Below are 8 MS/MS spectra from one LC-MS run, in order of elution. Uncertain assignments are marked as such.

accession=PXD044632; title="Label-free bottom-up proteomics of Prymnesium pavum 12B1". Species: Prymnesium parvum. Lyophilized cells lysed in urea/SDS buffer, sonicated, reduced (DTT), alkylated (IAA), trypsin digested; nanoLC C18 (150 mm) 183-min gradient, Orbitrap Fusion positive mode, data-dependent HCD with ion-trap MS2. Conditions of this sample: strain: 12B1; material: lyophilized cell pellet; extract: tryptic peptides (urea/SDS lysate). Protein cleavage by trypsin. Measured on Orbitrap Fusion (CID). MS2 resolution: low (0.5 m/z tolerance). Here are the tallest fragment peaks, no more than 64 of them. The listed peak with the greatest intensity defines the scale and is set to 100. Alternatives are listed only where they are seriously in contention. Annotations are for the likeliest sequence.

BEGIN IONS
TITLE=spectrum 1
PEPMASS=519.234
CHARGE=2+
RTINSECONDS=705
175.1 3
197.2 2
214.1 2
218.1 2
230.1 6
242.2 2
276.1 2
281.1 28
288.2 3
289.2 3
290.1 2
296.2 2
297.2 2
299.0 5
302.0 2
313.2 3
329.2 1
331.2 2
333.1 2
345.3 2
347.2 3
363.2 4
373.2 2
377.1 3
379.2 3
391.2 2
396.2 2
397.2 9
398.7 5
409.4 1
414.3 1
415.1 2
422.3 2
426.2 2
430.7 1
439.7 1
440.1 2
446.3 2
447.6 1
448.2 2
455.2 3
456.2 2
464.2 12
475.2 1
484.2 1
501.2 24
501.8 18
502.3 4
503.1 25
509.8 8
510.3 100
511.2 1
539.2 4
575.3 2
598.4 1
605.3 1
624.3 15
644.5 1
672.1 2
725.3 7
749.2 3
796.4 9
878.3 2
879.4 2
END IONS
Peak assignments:
y1 +R 175.1
y3 +SD 377.1
y4 +S 464.2
y5 +C[Carbamidomethyl] 624.3
y6 +T 725.3
y6^2 363.2
y7 +A 796.4
y7^2 398.7
y8^2 +L 455.2
b2 +QL 242.2
b3 +A 313.2
b3-17 296.2
b4-18 396.2
b4-17 397.2
a2 214.1
precursor-18^2 510.3
Shortlist: {"QLATC[Carbamidomethyl]SSDR": 0.99}
Species: Prymnesium parvum

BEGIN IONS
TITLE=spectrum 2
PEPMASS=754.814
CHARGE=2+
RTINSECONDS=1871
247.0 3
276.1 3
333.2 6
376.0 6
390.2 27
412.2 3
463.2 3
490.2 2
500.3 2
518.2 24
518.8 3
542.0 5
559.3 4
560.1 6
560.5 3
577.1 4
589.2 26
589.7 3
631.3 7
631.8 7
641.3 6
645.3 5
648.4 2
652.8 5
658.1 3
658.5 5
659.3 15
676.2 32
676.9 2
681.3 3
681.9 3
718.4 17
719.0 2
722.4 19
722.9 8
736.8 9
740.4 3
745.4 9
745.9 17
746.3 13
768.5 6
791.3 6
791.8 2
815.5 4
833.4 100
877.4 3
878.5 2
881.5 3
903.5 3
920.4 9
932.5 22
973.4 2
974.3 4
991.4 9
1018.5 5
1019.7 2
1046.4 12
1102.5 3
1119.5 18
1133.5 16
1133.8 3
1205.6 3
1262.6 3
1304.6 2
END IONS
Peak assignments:
y2 +TR 276.1
y3 +G 333.2
y4 +G 390.2
y5 +Q 518.2
y6 +A 589.2
y7 +E 718.4
y8 +D 833.4
y9 +V 932.5
y10 +N 1046.4
y11 +S 1133.5
y12 +E 1262.6
y12^2 631.8
b2 +MD 247.0
b3 +E 376.0
b4 +S 463.2
b5 +N 577.1
b6 +V 676.2
b7 +D 791.3
b8 +E 920.4
b9 +A 991.4
b10 +Q 1119.5
y5-18 500.3
b6-17 659.3
b9-18 973.4
b9-17 974.3
b10-17 1102.5
a6 648.4
precursor-18^2 745.9
Shortlist: {"MDESNVDEAQGGTR": 0.99}
Species: Prymnesium parvum

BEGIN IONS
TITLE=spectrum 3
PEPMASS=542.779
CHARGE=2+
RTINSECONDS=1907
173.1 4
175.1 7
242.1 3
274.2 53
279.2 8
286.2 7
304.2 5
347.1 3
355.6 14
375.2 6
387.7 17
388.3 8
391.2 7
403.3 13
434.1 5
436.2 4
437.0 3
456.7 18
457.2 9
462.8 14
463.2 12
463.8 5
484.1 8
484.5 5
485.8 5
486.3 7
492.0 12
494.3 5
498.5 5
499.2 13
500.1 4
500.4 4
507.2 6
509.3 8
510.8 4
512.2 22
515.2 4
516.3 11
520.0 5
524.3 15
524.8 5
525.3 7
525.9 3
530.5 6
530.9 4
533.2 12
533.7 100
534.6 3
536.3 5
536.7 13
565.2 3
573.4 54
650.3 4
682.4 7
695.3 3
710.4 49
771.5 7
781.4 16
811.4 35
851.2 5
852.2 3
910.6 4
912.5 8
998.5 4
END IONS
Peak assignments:
y1 +R 175.1
y2 +V 274.2
y3 +E 403.3
y4 +L 516.3
y5 +G 573.4
y6 +H 710.4
y6^2 355.6
y7 +A 781.4
y8 +M 912.5
y8^2 456.7
b2 +AT 173.1
b3 +M 304.2
b4 +A 375.2
b5 +H 512.2
b7 +GL 682.4
b8 +E 811.4
b9 +V 910.6
y4-17 499.2
b3-18 286.2
b5-18 494.3
precursor-18^2 533.7
y4-17 isotope 500.1
Shortlist: {"ATMAHGLEVR": 0.99}
Species: Prymnesium parvum

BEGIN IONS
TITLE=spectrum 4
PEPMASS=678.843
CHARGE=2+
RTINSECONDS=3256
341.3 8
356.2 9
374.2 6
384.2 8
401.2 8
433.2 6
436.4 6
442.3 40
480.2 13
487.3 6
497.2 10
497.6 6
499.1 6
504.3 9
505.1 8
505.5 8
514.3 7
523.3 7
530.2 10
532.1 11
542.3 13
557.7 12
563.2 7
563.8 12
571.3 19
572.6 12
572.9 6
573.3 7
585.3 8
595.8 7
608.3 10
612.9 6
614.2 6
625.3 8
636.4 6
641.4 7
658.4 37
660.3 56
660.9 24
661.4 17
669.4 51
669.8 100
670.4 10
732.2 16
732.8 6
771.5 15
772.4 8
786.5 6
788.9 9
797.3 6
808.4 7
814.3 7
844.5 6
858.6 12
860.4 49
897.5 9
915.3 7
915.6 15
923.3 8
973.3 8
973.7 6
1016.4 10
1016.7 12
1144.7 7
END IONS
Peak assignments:
y4 374.2
y8 732.2
y10 +GA 860.4
y11 +L 973.3
y11^2 487.3
b4 384.2
b5 +L 497.2
b7 +GA 625.3
b9 +GD 797.3
b5-17 480.2
b7-17 608.3
a4 or y4-18 356.2
precursor-18^2 669.8
Shortlist: {"VGNLLGAGDGEGAAR": 0.90}

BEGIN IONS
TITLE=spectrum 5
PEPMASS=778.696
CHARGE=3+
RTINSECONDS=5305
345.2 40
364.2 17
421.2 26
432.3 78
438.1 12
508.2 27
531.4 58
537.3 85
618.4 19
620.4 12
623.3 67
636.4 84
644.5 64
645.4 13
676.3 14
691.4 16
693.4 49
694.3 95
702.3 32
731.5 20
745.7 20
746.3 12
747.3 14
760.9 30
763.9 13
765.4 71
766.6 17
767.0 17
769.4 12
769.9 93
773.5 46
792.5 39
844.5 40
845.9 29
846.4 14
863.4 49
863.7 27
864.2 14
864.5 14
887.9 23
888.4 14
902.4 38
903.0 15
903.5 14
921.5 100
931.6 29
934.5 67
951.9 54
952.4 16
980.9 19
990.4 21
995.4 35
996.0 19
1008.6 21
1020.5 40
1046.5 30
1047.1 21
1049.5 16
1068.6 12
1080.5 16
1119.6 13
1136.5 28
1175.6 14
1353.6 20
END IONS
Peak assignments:
y3 +GLR 345.2
y4 +S 432.3
y5 +V 531.4
y6 +L 644.5
y7 +E 773.5
y8 +A 844.5
y9 +S 931.6
y10 +D 1046.5
b10 1068.6
b13^2 +GYD 702.3
b14^2 +S 745.7
b16^2 +AE 845.9
b17^2 +L 902.4
b18^2 +V 951.9
b19^2 +S 995.4
b21^2 +GL 1080.5
b13-18^2 693.4
y6 isotope 645.4
Shortlist: {"AMPM[Oxidation]HIADNAGYDSAELVSGLR": 0.50, "AM[Oxidation]PMHIADNAGYDSAELVSGLR": 0.40}
These differ only in where the modification sits.
Species: Prymnesium parvum

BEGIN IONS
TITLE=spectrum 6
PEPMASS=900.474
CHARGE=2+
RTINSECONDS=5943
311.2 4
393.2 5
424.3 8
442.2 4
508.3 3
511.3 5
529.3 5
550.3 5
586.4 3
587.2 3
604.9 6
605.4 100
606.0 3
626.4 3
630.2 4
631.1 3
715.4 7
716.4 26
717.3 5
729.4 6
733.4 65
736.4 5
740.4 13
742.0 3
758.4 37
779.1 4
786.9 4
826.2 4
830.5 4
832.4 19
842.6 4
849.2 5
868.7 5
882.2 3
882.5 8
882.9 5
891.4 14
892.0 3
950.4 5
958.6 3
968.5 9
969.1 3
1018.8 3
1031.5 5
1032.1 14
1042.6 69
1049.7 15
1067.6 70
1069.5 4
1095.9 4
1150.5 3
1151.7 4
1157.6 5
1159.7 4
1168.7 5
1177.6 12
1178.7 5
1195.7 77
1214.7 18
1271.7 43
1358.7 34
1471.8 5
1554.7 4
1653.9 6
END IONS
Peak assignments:
y3 +FVK 393.2
y4 +D 508.3
y5 +P 605.4
y6 +Q 733.4
y7 +V 832.4
y9 +PL 1042.6
y10 +D 1157.6
y11 +G 1214.7
y12 +G 1271.7
y13 +S 1358.7
y14 +L 1471.8
y14^2 736.4
y15^2 +T 786.9
b5 442.2
b6 +S 529.3
b7 +G 586.4
b9 +GD 758.4
b11 +PL 968.5
b12 +V 1067.6
b13 +Q 1195.7
b16 +PDF 1554.7
b17 +V 1653.9
y6-18 715.4
y6-17 716.4
b4-18 311.2
b5-18 424.3
b6-18 511.3
b9-18 740.4
b11-18 950.4
b12-18 1049.7
b13-18 1177.6
precursor-18^2 891.4
y6-17 isotope 717.3
Shortlist: {"GGITLSGGDPLVQPDFVK": 0.99}

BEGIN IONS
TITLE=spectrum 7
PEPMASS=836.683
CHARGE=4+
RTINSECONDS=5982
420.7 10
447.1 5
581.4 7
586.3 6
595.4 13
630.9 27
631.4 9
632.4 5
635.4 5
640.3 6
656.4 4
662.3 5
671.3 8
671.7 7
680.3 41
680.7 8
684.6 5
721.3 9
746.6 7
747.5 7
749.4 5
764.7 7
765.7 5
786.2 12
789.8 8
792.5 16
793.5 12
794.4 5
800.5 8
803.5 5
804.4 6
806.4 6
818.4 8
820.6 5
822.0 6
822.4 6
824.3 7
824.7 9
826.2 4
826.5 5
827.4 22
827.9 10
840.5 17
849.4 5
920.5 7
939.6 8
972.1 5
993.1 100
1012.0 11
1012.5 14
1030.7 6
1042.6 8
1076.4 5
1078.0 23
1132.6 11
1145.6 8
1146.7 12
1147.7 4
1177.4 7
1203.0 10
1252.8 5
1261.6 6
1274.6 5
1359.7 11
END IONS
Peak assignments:
y8 840.5
y8^2 420.7
y9 +V 939.6
y19^2 993.1
y20^2 +V 1042.6
y21^2 +A 1078.0
b7 662.3
b13^2 595.4
b14^2 +A 630.9
b15 +V 1359.7
b15^2 680.3
b17^2 +PD 786.2
b24^2 1146.7
b25^2 +I 1203.0
b26^2 +V 1252.8
y8-18 822.4
Shortlist: {"GILSGHPDAGNGLAVPDGGEHINLIVPADELPAK": 0.90}
Species: Prymnesium parvum

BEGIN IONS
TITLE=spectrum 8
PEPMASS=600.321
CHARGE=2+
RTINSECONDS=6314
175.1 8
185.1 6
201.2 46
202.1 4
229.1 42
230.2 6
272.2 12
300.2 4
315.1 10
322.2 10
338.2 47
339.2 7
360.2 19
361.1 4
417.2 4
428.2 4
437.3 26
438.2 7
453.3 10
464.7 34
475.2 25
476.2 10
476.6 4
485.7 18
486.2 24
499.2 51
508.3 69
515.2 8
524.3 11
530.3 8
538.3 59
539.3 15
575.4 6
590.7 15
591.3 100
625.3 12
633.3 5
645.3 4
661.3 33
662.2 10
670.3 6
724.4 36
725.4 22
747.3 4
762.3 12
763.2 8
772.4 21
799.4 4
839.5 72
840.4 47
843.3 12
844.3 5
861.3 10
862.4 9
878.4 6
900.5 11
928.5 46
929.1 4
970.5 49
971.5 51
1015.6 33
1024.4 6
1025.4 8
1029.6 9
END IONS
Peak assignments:
y1 +R 175.1
y3 +IE 417.2
y4 +L 530.3
y5 +D 645.3
y7 +PW 928.5
y7^2 464.7
y8 +S 1015.6
y8^2 508.3
b2 +LA 185.1
b3 +S 272.2
b6 +PWD 670.3
b9 +LIE 1025.4
b8-18 878.4
precursor-18^2 591.3
Shortlist: {"LASPWDLIER": 0.99}
Species: Prymnesium parvum